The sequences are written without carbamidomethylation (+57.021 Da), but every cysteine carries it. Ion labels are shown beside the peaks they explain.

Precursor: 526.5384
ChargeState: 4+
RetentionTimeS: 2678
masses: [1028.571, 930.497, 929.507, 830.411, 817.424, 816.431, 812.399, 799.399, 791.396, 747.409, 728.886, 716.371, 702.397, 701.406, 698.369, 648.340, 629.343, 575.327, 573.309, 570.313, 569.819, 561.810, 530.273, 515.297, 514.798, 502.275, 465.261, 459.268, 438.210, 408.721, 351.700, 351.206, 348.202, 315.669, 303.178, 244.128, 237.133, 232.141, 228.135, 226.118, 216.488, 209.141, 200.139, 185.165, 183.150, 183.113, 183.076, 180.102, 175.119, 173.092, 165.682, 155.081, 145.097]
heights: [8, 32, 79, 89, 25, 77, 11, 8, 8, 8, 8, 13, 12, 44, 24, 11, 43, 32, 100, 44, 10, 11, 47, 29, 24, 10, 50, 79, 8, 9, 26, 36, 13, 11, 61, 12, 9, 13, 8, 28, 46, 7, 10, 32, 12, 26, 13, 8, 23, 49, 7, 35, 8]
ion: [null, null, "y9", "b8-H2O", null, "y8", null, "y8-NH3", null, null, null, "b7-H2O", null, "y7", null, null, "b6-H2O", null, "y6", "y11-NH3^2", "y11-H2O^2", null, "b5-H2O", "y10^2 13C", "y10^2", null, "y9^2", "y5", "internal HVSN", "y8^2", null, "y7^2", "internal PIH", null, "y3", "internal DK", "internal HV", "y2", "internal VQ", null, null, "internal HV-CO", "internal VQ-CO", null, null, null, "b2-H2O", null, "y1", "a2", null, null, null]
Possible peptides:
  EAPIHVSNVQVLDKNGVAGR: 0.99
Molecular formula: C90H151N29O29 | Theoretical neutral mass: 2102.1232 Da | Bonds covered: 9 of 19 | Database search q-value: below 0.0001 | Observed mass: 2102.124 Da | Residues the ladder does not order: E1-Q10, G16-V17

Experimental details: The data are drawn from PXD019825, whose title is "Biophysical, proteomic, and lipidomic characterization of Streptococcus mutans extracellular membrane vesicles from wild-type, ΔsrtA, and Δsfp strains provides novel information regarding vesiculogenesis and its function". The sample analysed here came from Streptococcus mutans serotype C. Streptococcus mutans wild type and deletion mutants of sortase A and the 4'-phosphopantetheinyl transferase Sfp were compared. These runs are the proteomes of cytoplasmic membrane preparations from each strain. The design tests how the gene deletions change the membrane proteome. Sample conditions: material: cytoplasmic membrane; medium: Terleckyj defined medium; genotype: srtA deletion. Digestion of the proteins employed trypsin. These spectra were measured on Q Exactive HF.